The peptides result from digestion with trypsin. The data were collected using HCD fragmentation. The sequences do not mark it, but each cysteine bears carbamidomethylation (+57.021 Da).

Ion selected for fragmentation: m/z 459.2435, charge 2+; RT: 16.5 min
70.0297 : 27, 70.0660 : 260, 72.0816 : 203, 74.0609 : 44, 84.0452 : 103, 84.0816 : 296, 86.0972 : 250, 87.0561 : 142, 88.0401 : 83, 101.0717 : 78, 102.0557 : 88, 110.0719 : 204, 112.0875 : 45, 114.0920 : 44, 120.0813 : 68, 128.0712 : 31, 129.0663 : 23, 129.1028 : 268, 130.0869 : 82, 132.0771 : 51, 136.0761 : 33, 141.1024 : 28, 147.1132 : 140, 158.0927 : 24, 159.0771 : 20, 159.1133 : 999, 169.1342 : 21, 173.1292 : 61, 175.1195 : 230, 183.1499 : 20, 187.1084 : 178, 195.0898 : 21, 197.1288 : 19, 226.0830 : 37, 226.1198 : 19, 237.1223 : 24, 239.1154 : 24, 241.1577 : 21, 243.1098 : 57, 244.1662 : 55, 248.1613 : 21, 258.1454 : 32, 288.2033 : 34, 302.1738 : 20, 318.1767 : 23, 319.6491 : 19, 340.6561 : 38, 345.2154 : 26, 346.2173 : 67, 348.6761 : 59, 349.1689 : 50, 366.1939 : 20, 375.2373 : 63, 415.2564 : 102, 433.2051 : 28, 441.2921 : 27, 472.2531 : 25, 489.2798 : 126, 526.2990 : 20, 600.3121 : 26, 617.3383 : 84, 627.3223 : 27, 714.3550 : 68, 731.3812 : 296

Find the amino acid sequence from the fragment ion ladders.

The 2+ precursor ion, m/z 459.2435, has neutral mass 916.472 Da.

y ions, from the C-terminus, starting at water plus a proton (19.018):
y1 175.1195: +156.1017 = R
y2 288.2033: +113.0838 = L/I
y3 375.2373: +87.0340 = S
y4 489.2798: +114.0425 = N
y5 617.3383: +128.0585 = Q
y6 731.3812: +114.0429 = N
Subtracting the last y ion from MH+: 186.10 = possibly W, or S + V (order not shown)

Reading, N- to C-terminus: <gap 186.10>NQNSLR (unresolved stretches are given as masses). Each L may be isoleucine.

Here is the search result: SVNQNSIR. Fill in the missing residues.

186.10 Da is SV, whose residues add up to 186.100.
Total: 916.473 Da calculated, 916.472 Da from the precursor.

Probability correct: 99%
Peak labels: y1 at 175.12, y2 at 288.20, y3 at 375.24, y4 at 489.28, y5 at 617.34, y6 at 731.38, y6^2 at 366.19, b2 at 187.11, y1-17 at 158.09, y4-17 at 472.25, y5-17 at 600.31, y6-17 at 714.36, a2 at 159.11, internal NQ at 243.11, imm. V at 72.08, imm. Q-17 at 84.05, imm. L/I at 86.10, imm. N at 87.06, imm. Q at 101.07, imm. R-17 at 112.09